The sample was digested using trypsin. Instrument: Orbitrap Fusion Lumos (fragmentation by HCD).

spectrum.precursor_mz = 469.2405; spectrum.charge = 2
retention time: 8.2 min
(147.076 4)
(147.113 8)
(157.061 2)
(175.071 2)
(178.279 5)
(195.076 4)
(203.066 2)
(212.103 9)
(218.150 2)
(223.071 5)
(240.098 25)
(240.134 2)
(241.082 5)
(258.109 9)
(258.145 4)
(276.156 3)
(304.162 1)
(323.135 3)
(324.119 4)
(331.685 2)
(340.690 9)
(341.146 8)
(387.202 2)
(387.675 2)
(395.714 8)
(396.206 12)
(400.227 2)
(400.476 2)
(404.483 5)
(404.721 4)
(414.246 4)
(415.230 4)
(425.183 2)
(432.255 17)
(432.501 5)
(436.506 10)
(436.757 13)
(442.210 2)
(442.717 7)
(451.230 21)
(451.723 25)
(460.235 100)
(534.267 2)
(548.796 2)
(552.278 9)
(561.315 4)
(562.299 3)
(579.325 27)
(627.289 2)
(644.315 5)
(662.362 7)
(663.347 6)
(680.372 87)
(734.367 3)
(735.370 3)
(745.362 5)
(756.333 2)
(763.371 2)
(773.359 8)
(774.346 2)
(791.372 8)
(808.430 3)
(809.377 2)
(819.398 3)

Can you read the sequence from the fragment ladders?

Taking the precursor at m/z 469.2405 with its charge of 2+, we get a neutral mass of 936.466 Da.

Reading from the C-terminal end, the y series starts at water plus a proton (19.018):
y1 147.113: +128.095 = K
y2 276.156: +129.043 = E
y3 432.255: +156.099 = R
y4 579.325: +147.070 = F
y5 680.372: +101.047 = T
y6 808.430: +128.058 = Q
End of the y ladder to MH+: 129.04 = E

b series from the N-terminal end, starting value H+ (1.007):
b2 258.109: +257.102 = possibly A + W, or C(+57.02) + P, or E + Q (order not shown)
b ion 791.372: +533.263 = a gap, left open
Step from the last b ion to MH+ less water: 128.09 = K

Result: EQTFREK, 936.466 Da (calculated).

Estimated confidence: very high
Assignments:
| m/z | ion |
|---|---|
| 147.113 | y1+ |
| 240.098 | b2-H2O+ |
| 241.082 | b2-NH3+ |
| 258.109 | b2+ |
| 258.145 | y2-H2O+ |
| 276.156 | y2+ |
| 331.685 | y5-H2O++ |
| 340.690 | y5++ |
| 341.146 | b3-H2O+ |
| 387.675 | b6-NH3++ |
| 395.714 | y6-H2O++ |
| 396.206 | y6-NH3++ |
| 404.721 | y6++ |
| 414.246 | y3-H2O+ |
| 415.230 | y3-NH3+ |
| 432.255 | y3+ |
| 460.235 | parent-H2O++ |
| 534.267 | internal TFRE |
| 561.315 | y4-H2O+ |
| 562.299 | y4-NH3+ |
| 579.325 | y4+ |
| 644.315 | b5-H2O+ |
| 662.362 | y5-H2O+ |
| 663.347 | y5-NH3+ |
| 680.372 | y5+ |
| 763.371 | a6+ |
| 773.359 | b6-H2O+ |
| 774.346 | b6-NH3+ |
| 791.372 | b6+ |
| 808.430 | y6+ |